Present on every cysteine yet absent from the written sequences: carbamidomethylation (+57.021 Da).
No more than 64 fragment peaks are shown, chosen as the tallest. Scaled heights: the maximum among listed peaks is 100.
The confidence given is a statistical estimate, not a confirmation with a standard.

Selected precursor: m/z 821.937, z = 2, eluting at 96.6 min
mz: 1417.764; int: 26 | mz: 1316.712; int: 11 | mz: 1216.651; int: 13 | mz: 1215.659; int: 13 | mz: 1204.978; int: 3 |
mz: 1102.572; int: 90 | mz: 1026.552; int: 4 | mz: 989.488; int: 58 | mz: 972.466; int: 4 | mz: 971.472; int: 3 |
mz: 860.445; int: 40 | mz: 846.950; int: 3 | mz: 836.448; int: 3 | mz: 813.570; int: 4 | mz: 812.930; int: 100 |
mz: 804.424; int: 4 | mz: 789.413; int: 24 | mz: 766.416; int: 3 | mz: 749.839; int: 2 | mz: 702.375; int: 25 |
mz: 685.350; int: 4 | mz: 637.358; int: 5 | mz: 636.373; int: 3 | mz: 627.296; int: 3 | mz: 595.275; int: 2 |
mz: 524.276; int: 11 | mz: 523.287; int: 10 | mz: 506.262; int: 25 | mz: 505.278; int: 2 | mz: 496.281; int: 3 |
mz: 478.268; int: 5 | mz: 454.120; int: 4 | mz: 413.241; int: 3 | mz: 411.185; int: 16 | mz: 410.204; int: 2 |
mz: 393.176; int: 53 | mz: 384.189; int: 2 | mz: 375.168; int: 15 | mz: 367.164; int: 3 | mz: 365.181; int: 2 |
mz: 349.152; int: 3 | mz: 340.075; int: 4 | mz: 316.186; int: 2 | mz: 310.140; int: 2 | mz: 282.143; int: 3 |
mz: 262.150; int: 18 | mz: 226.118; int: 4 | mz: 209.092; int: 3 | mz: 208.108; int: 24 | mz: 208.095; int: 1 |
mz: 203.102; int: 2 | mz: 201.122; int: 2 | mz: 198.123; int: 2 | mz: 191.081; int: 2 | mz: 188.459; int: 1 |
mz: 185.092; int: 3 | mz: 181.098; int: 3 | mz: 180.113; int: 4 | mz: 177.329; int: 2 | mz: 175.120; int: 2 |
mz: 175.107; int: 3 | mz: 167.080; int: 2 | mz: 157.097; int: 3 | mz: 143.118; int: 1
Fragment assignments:
mz,ion
175.12,y1 +R
262.15,y2 +S
702.38,y6
789.41,y7 +S
860.45,y8 +A
989.49,y9 +E
1102.57,y10 +I
1215.66,y11 +I
1316.71,y12 +T
1417.76,y13 +T
226.12,b2 +QP
685.35,y6-NH3
971.47,y9-H2O
972.47,y9-NH3
208.11,b2-H2O
209.09,b2-NH3
310.14,b3-NH3
410.20,b4-H2O
411.19,b4-NH3
523.29,b5-H2O
524.28,b5-NH3
636.37,b6-H2O
637.36,b6-NH3
836.45,b8-H2O
198.12,a2
812.93,precursor-H2O^2
157.10,int. SP-CO
167.08,int. SP-H2O
175.11,int. TT-CO
185.09,int. SP
203.10,int. TT
316.19,int. TTI
413.24,int. PTTI
Leading candidate: QPTTIIEASPLTESR, probability 99%
PTMs: none
Calculated mass: 1641.8574 Da
Matched intensity: 74%
Bonds covered: 10 of 14
Source protein: Outer membrane protein beta-barrel domain-containing protein (B9G79_11145, A0A1Z3N9I5)
Organism: Bdellovibrio bacteriovorus
Measured neutral mass: 1641.859 Da
Order not fixed by the main ion series: Q1-P2, P10-E13

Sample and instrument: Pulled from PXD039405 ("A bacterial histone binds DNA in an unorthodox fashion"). Recorded for this sample: organism: Bdellovibrio bacteriovorus; material: cells; extract: whole cell extract; method: Q Exactive, HCD, 120 min gradient. The protease here was trypsin. Acquired with HCD fragmentation.